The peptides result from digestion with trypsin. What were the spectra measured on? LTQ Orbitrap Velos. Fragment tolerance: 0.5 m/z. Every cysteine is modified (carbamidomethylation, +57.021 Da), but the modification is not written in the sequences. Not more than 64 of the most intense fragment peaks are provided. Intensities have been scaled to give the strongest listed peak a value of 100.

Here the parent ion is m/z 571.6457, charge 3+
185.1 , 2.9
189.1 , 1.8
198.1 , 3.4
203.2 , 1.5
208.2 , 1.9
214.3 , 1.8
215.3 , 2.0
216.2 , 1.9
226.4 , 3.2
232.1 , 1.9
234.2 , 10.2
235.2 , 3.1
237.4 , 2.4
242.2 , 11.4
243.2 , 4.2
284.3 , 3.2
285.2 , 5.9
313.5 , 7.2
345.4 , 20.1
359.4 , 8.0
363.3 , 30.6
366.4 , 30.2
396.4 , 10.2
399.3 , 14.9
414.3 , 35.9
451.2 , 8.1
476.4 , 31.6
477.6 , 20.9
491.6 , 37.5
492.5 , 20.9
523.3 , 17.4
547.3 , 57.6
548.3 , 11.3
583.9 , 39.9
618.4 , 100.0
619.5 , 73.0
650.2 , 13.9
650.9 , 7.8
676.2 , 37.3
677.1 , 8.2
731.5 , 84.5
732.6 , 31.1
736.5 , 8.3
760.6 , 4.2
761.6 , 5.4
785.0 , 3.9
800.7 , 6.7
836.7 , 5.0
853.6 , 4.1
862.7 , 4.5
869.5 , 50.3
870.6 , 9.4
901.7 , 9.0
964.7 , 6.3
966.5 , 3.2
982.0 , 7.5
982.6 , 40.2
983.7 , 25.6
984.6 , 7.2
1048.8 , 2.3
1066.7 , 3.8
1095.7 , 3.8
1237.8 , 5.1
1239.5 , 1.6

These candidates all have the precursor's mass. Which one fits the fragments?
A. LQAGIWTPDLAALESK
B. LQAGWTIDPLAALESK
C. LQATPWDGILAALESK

Answer: C, LQATPWDGILAALESK.

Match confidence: 0.99
Ions assigned: y2 +SK 234.2 | y3 +E 363.3 | y4 +L 476.4 | y5 +A 547.3 | y6 +A 618.4 | y7 +L 731.5 | y7^2 366.4 | y9 +GI 901.7 | y9^2 451.2 | y12^2 +PWD 650.2 | y14^2 +AT 736.5 | y15^2 +Q 800.7 | b2 +LQ 242.2 | b4 +AT 414.3 | b8 869.5 | b9 +I 982.6 | b9^2 491.6 | b10 +L 1095.7 | b11^2 +A 583.9 | b12 +A 1237.8 | b13^2 +L 676.2 | b4-H2O 396.4 | b9-H2O 964.7 | a3 285.2 | y5 M+1 548.3 | y7 M+1 732.6 | b8 M+1 870.6 | b9 M+1 983.7